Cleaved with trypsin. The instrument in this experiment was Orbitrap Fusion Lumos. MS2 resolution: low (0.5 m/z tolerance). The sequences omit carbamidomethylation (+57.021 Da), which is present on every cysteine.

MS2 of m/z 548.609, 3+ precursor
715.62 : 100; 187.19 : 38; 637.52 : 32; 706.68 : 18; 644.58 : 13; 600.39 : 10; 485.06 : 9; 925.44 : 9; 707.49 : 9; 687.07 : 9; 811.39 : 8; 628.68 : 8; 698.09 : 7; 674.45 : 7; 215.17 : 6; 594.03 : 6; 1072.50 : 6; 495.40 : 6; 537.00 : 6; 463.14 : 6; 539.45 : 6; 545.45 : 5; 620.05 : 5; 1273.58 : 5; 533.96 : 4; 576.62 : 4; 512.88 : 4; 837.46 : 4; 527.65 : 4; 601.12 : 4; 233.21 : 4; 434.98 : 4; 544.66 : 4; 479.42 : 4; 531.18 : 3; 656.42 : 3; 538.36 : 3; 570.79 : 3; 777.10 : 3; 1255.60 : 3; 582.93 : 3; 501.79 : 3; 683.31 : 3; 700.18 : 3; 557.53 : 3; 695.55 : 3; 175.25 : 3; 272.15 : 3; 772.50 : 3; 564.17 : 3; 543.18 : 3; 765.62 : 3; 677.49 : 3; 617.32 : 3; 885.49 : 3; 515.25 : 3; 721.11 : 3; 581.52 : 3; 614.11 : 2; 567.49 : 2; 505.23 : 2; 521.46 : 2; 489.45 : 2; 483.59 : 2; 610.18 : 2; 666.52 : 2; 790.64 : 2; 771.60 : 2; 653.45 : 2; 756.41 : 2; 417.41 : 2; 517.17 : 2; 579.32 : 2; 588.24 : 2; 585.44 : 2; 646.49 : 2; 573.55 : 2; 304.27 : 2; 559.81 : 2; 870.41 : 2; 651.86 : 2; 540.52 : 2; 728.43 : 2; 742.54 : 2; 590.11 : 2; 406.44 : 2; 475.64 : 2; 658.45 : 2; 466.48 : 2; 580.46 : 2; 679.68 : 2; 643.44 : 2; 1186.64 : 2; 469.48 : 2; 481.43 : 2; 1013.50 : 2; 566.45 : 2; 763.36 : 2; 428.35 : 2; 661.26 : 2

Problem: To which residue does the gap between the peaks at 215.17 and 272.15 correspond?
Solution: Peak-to-peak difference 56.98; matches glycine (G), residue mass 57.02.

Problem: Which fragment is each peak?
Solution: 175.25 = y(1); 187.19 = a(2); 215.17 = b(2); 272.15 = b(3); 304.27 = y(2); 628.68 = y(10)-H2O^2 or y(10)-NH3^2; 637.52 = y(10)^2; 674.45 = y(5); 687.07 = y(11)^2; 706.68 = y(12)-H2O^2 or y(12)-NH3^2; 715.62 = y(12)^2; 811.39 = y(6); 925.44 = y(7); 1072.50 = y(8); 1186.64 = y(9); 1273.58 = y(10)

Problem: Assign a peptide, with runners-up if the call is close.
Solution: TIGVSNFNHEQIER [secure, 99%]